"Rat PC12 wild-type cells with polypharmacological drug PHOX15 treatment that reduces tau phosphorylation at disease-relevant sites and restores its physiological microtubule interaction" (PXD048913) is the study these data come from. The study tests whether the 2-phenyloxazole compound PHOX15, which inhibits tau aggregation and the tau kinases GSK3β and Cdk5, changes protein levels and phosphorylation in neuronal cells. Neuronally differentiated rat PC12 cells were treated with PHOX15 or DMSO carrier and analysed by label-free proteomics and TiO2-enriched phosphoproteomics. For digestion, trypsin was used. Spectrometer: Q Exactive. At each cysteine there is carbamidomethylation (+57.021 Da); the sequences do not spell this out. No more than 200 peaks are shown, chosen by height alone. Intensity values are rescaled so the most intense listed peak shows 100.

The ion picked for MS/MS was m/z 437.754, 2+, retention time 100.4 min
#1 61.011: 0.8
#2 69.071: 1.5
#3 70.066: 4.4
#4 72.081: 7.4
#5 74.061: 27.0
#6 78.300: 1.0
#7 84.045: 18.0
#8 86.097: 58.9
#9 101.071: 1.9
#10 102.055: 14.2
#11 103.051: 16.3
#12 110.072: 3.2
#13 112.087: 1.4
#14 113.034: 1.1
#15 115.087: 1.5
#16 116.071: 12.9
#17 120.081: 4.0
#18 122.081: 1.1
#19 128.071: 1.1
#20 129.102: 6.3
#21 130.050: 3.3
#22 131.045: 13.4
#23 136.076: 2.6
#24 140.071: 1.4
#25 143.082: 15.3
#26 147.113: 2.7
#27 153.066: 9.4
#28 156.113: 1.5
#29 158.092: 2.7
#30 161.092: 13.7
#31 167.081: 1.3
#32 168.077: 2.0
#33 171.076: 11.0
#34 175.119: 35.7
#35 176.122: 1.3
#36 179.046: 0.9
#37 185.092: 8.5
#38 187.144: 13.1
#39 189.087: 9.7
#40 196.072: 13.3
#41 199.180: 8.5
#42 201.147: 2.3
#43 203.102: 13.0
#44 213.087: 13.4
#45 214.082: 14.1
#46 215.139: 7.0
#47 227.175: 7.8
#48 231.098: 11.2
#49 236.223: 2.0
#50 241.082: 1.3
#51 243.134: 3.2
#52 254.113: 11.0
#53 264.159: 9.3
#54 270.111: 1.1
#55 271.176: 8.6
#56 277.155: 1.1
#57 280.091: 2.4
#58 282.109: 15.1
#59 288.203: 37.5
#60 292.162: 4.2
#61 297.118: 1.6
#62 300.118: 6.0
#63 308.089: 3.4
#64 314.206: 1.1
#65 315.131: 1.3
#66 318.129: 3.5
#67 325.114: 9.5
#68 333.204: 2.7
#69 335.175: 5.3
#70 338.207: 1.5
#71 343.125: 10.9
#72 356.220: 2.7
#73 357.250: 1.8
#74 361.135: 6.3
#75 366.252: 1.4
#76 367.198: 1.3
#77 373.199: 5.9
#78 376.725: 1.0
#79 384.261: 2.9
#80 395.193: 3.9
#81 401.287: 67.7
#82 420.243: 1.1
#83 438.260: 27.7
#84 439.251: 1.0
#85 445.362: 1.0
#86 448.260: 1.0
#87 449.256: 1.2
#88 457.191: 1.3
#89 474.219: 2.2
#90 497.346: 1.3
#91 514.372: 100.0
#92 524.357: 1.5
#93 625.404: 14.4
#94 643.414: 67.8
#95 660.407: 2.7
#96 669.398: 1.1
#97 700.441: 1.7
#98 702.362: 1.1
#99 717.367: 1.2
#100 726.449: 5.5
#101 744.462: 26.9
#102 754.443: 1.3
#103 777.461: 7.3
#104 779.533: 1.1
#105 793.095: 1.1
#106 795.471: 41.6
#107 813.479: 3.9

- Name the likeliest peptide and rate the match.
  ADSSLLLR [very likely, 85%]

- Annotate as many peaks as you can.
  86.097 imm. L/I
112.087 imm. R-NH3
158.092 y1-NH3+
175.119 y1+
176.122 y1+ isotope
271.176 y2-NH3+
288.203 y2+
314.206 int SLL
343.125 b4-H2O+
361.135 b4+
384.261 y3-NH3+
401.287 y3+
474.219 b5+
497.346 y4-NH3+
514.372 y4+